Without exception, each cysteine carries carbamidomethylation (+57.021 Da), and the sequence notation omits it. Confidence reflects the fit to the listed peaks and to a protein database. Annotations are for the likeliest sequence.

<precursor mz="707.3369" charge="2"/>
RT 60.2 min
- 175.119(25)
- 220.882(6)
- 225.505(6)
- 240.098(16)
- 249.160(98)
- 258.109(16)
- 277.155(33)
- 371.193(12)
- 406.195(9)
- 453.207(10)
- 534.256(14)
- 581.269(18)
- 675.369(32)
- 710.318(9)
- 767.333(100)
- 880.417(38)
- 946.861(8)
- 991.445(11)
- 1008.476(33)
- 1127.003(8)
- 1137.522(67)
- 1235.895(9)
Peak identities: y1 (175.119); internal EQ-H2O (240.098); a2 (249.160); internal EQ (258.109); b2 (277.155); internal IEQ (371.193); b3 (406.195); y3 (453.207); b4 (534.256); y4 (581.269); y5 (710.318); y6 (767.333); y7 (880.417); y8-NH3 (991.445); y8 (1008.476); y9 (1137.522)
Putative IDs:
#1 YIEQIGEQYDR - almost certain, 99%
Mods: none
Explained intensity: 88%
Cleavages seen: 8 of 10
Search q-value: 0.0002
Source protein: NADH dehydrogenase [ubiquinone] 1 beta subcomplex subunit 5, mitochondrial (RvY_07381-1, A0A1D1V1X3)
Position in protein: 183-193
Taxon: Ramazzottius varieornatus
Measured neutral mass: 1412.659 Da

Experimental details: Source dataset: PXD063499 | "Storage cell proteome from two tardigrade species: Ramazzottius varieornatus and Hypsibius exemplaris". Organisms in this study: Ramazzottius varieornatus and Hypsibius exemplaris. Experimental condition: material: storage cells; treatment: starved 48 h. Protease used: trypsin. Acquisition details: instrument Orbitrap Exploris 480, fragmentation HCD.